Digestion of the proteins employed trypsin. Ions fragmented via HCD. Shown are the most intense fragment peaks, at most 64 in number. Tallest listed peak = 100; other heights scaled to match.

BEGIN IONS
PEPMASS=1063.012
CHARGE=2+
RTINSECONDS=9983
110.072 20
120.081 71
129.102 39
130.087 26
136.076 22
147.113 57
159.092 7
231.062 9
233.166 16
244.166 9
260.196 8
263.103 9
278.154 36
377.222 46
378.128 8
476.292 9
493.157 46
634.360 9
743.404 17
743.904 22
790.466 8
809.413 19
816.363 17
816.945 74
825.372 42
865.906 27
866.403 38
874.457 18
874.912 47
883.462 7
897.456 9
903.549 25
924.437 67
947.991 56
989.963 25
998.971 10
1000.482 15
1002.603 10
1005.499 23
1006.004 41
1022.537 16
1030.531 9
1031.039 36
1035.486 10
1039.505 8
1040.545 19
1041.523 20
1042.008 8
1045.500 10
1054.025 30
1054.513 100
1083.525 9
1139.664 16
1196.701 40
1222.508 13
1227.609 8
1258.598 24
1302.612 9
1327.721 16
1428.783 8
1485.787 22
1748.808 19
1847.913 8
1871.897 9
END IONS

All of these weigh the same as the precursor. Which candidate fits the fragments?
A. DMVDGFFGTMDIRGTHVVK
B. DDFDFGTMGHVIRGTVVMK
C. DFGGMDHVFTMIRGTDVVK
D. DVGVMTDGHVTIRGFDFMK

Choice B, DDFDFGTMGHVIRGTVVMK.

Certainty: 99%
Interpreted peaks: 110.07 is imm. H, 120.08 is imm. F, 129.10 is y1-H2O, 130.09 is y1-NH3, 147.11 is y1, 231.06 is b2, 263.10 is internal-DF, 278.15 is y2, 377.22 is y3, 378.13 is b3, 476.29 is y4, 493.16 is b4, 634.36 is y6, 743.40 is y14++, 743.90 is y14++ isotope, 790.47 is y7, 816.36 is b15-H2O++, 816.95 is y15++, 825.37 is b15++, 865.91 is b16-H2O++, 866.40 is b16-NH3++, 874.46 is y16++, 874.91 is b16++, 903.55 is y8, 924.44 is b17++, 947.99 is y17++, 989.96 is b18++, 1002.60 is y9, 1005.50 is y18++, 1006.00 is y18++ isotope, 1054.03 is parent-H2O++, 1054.51 is parent-NH3++, 1139.66 is y10, 1196.70 is y11, 1327.72 is y12, 1428.78 is y13, 1485.79 is y14, 1748.81 is b16